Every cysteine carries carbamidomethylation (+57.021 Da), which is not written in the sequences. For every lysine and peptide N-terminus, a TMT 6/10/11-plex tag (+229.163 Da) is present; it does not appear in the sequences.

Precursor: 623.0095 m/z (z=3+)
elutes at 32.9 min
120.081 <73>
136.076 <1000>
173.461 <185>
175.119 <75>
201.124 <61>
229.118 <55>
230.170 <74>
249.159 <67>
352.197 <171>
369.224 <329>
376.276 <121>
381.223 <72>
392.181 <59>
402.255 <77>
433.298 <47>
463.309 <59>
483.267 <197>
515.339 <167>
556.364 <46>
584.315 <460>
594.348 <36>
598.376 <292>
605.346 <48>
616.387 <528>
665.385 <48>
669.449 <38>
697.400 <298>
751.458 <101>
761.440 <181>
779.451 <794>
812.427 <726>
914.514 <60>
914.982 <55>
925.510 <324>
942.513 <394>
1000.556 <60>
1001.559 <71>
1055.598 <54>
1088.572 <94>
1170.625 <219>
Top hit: TALTYYLDITNPPR
ID confidence: 99%
Other possibilities: none
Formula: C83[13C]4H136N19[15N]O25 | Calculated mass: 1866.0090 Da | Error: -1.2 ppm | Explained intensity: 87% | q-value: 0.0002 | Protein: NADPH--cytochrome P450 reductase (POR, P16435) | Organism: Homo sapiens | Measured neutral mass: 1866.007 Da | Stretches of unproven order: T1-A2
Fragment matches:
136.076	imm. Y
175.119	y1
201.124	LD-CO internal
229.118	LD internal
230.170	tag ion
352.197	y3-NH3
369.224	y3
392.181	YLD internal
402.255	b2
483.267	y4
515.339	b3
584.315	y5
598.376	b4-H2O
616.387	b4
697.400	y6
751.458	a5
761.440	b5-H2O
779.451	b5
812.427	y7
914.514	a6
925.510	y8
942.513	b6
1055.598	b7
1088.572	y9
1170.625	b8

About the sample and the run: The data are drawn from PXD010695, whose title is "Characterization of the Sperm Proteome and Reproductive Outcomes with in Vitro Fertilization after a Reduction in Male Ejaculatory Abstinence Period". The material is from Homo sapiens. Experimental condition: material: sperm from semen; clinical group: normal. Protein digestion was performed with trypsin. Measured on Orbitrap Fusion (HCD).